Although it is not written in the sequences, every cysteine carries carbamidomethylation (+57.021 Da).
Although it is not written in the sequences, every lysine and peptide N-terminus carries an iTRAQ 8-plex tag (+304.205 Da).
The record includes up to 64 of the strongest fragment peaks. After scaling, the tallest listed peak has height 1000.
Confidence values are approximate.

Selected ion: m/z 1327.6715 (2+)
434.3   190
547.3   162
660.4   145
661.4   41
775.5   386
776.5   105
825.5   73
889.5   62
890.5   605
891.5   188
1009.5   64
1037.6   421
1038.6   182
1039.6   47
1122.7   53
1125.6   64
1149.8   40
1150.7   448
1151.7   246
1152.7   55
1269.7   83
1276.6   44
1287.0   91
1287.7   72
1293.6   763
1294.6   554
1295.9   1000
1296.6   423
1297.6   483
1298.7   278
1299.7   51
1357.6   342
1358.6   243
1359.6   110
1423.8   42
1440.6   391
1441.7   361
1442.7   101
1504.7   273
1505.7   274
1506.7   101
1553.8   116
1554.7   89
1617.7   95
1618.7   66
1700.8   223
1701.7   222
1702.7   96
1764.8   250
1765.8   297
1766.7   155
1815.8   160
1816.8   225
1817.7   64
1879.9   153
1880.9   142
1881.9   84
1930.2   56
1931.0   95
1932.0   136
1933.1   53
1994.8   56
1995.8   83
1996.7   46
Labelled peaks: y6 889.5, y11 1357.6, y12 1504.7, y13 1617.7, y14 1764.8, y15 1879.9, y16 1994.8, b1 434.3, b2 547.3, b3 660.4, b4 775.5, b5 890.5, b6 1037.6, b7 1150.7, b8 1297.6, b13 1765.8, a6 1009.5, a7 1122.7, a8 1269.7, b3 M+1 661.4, b4 M+1 776.5, b5 M+1 891.5, b6 M+1 1038.6, b7 M+1 1151.7, b8 M+1 1298.7, y11 M+1 1358.6, y12 M+1 1505.7, y13 M+1 1618.7, b13 M+1 1766.7, y15 M+1 1880.9, y16 M+1 1995.8
Candidate: ELIDDFIFPASNVYLQYM(+15.99)R
Confidence: almost certain, 99%
Alternatives: none found
PTMs: oxidation on M18 | Calculated monoisotopic mass: 2653.3405 Da | Explained intensity: 52% | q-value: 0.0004 | Source protein: ubiquitinyl hydrolase 1 (Usp9x, A0A0G2K2C7) | Location: 1466-1484 | Measured neutral mass: 2653.328 Da | Order not fixed by the main ion series: P9-V13, Y14-R19

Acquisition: The sample under study is from Rattus rattus. Experimental condition: material: INS-1E insulinoma cells; strain: INS-1E. Proteins were digested with trypsin. The instrument was LTQ Orbitrap Velos, and the fragmentation method was CID. Expect fragment mass errors of up to 0.5 m/z.